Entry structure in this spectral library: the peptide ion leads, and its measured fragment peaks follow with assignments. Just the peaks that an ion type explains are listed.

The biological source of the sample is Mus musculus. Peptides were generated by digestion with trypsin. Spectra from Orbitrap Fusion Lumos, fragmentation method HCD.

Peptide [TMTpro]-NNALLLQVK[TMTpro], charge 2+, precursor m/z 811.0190
305.215|51 [whole tag]
419.257|13 [b1]
451.320|100 [y1]
533.300|24 [b2]
550.388|36 [y2]
576.343|14 [a3]
604.337|46 [b3]
661.426|8 [y3-NH3]
678.446|17 [y3]
689.426|10 [a4]
717.421|56 [b4]
791.532|17 [y4]
802.509|8 [parent-NH3++]
830.506|36 [b5]
831.511|38 [b5 M+1]
904.616|8 [y5]
943.588|22 [b6]
1071.647|7 [b7]
Confidence: secure

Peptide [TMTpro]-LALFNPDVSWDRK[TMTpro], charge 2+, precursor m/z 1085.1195
305.215|58 [whole tag]
390.304|47 [a1]
418.299|100 [b1]
426.199|9 [internal-NPDV]
451.321|13 [y1]
489.336|82 [b2]
590.398|16 [y2-NH3]
602.420|74 [b3]
607.421|72 [y2]
705.422|11 [y3-NH3]
749.488|33 [b4]
863.533|26 [b5]
995.555|10 [y5]
1076.603|35 [parent-NH3++]
1094.627|71 [y6]
1306.711|26 [y8]
1403.721|15 [y9-NH3]
1404.730|15 [y9-NH3 M+1]
1420.756|12 [y9]
Confidence: secure